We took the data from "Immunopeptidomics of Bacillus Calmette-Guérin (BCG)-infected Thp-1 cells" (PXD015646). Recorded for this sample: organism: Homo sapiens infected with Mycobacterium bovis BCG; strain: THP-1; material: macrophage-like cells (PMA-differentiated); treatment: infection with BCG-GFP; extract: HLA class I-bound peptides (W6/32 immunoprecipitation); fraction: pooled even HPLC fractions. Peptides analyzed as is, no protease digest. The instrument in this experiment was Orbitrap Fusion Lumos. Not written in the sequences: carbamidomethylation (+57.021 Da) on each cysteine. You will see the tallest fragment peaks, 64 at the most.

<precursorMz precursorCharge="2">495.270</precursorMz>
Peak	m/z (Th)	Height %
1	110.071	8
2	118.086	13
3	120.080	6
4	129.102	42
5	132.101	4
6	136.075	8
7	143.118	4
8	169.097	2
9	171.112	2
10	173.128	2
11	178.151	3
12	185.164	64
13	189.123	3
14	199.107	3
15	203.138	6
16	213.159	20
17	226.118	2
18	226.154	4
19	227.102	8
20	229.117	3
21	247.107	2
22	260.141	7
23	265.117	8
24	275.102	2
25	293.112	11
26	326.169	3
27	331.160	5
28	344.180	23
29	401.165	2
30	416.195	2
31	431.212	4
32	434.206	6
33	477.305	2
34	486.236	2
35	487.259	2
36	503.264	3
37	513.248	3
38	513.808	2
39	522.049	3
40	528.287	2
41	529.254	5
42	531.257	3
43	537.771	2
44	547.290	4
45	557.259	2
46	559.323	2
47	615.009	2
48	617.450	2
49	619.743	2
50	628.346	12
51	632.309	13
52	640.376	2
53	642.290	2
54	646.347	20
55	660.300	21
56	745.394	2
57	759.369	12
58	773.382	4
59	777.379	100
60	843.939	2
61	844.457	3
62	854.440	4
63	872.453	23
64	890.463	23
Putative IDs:
  VIMKSSPEV (confidence 0.99)
Theoretical neutral mass: 988.5263 Da | Cleavages seen: 5 of 8 | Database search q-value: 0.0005 | From protein: Chromatin accessibility complex protein 1 (CHRAC1, Q9NRG0) | Protein positions: 26-34 | Neutral mass: 988.525 Da | Residues whose order the peaks leave open: M3-S5, P7-E8
Peaks accounted for: 118.09 is y1, 185.16 is a2, 199.11 is internal-PE-CO, 213.16 is b2, 227.10 is internal-PE, 229.12 is y2-H2O, 260.14 is internal-MK, 326.17 is y3-H2O, 344.18 is y3, 401.17 is internal-SSPE, 431.21 is y4, 434.21 is internal-MKSS, 559.32 is b5, 628.35 is b6-H2O, 759.37 is y7-H2O, 777.38 is y7, 844.46 is a8, 854.44 is b8-H2O, 872.45 is b8, 890.46 is y8